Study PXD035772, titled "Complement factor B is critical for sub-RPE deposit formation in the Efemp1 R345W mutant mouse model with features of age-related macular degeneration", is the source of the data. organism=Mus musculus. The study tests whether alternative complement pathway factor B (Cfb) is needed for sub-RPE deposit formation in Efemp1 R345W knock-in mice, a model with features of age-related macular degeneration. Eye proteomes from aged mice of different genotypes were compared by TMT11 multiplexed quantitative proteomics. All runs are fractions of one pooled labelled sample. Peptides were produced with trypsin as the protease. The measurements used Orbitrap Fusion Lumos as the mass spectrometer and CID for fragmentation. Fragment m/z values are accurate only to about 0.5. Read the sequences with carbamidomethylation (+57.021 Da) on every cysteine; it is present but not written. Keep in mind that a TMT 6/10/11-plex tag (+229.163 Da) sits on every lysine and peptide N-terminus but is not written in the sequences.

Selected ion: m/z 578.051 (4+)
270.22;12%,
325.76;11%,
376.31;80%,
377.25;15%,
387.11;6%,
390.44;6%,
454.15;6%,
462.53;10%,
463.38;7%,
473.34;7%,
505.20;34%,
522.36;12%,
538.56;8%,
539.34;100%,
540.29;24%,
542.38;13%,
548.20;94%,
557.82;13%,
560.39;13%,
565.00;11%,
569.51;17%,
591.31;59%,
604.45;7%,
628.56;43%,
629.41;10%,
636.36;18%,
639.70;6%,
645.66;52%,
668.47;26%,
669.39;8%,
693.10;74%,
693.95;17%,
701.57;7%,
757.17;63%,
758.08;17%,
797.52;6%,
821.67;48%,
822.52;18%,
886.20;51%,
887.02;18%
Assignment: FNHHMFVLEQEEYK, 99%
Mods: only the fixed ones; Theoretical neutral mass: 2308.1716 Da; Bonds covered: 6 of 13; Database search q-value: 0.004; Precursor neutral mass: 2308.175 Da; Peptide ends: one end was not made by the enzyme
Annotated peaks:
* 270.22 = y2++
* 376.31 = y1
* 462.53 = b9+++
* 473.34 = b2-H2O
* 505.20 = b10+++
* 522.36 = y2-NH3 or b6++
* 539.34 = y2
* 540.29 = y2 isotope
* 548.20 = b11+++
* 591.31 = b12+++
* 628.56 = b8++
* 668.47 = y3
* 669.39 = y3 isotope
* 693.10 = b9++
* 757.17 = b10++
* 797.52 = y4
* 821.67 = b11++
* 886.20 = b12++